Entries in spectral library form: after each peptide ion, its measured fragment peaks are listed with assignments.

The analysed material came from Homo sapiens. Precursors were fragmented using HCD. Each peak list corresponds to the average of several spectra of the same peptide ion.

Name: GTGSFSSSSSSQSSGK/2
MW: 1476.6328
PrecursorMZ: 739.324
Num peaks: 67
110.072 64
117.066 11 internal GS-CO
120.081 52 Imm-F
129.066 19
129.102 20 y1-H2O
131.081 7 a2
136.076 50
139.050 6
141.066 14 b2-H2O
145.061 29 internal GS
147.076 13 internal SS-CO
147.113 14 y1
153.065 4
157.061 13 internal SS-H2O
159.076 29 b2
169.060 9
175.071 15 internal SS
175.119 17
186.087 10
195.088 12
196.072 5
198.087 27 b3-H2O
204.135 12 y2
207.113 17 internal SF-CO
214.082 13
216.098 14 b3
228.098 8
235.107 10 internal SF
258.108 13
259.108 4
261.120 5
267.108 10
273.119 6
274.119 9
285.119 23 b4-H2O
291.166 24 y3
303.129 21 b4
305.137 8
343.135 5
354.140 7
359.204 9
378.200 38 y4
386.183 4
387.164 5
404.193 16
414.175 15
432.187 14 b5-H2O
452.225 7
506.253 11 y5
519.215 8 b6-H2O
539.256 6
543.288 24
593.287 19 y6
626.287 20
630.321 17
642.273 6
644.633 7
680.321 25 y7
737.309 4
767.354 40 y8
854.383 59 y9
880.420 7
881.420 10
941.416 77 y10
1010.436 15 y11-H2O
1028.449 100 y11
1175.516 31 y12
Estimated confidence: high, 99%

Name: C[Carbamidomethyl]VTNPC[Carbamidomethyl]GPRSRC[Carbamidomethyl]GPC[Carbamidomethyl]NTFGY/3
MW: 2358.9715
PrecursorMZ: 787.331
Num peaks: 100
110.071 3
115.086 2
120.081 7 Imm-F
133.043 14 a1
136.075 4 Imm-Y
141.102 5
150.988 2
161.038 3
169.097 4
178.321 2
179.048 3
182.081 5 y1
187.090 3
193.097 3
201.124 2 internal VT
215.085 8
217.118 2
232.111 54 a2
239.103 6 y2
258.091 2 internal PC[Carbamidomethyl]
260.106 13 b2
321.069 2
343.143 4 b3-H2O
361.154 6 b3
426.271 2
535.782 2
595.970 2
644.260 2
659.268 2
660.422 2
663.236 2
714.273 2 b6-H2O
720.972 2
729.300 2 y12-NH3^2
736.819 3
740.592 2
741.825 2
742.306 4
775.585 2
775.657 3
781.029 3
781.697 2
810.357 2
814.858 5 y14^2
825.885 5
844.364 5
844.855 3
849.357 2
850.355 3
852.859 3
853.349 3
858.364 2
859.358 3
862.373 2
885.157 3
894.869 5 y15^2
917.898 4
918.399 4
926.379 3
928.384 2 b16-H2O^2
931.899 2
932.398 3
934.886 7 y16-NH3^2
935.385 9 y16-NH3^2+i
937.389 4 b16^2
943.398 48 y16^2
948.372 2
954.915 3
960.411 4
960.905 7
965.404 4
965.900 5
969.408 7
973.915 6
974.416 8
978.908 5 b17-H2O^2
980.396 2
987.913 6 b17^2
991.911 5 y17-NH3^2
1000.419 21 y17^2
1002.925 2
1005.441 2
1020.423 2
1025.439 4 b9-NH3
1028.931 7
1038.932 2
1042.436 8
1044.946 2
1047.448 10
1050.943 100 y18^2
1056.432 3
1061.453 2 b18^2
1061.946 4 b18^2+i
1067.943 3
1075.961 3
1081.453 2
1089.954 5 b19^2
1100.478 7 y19^2
1208.495 2
1329.497 2
Estimated confidence: high, 99%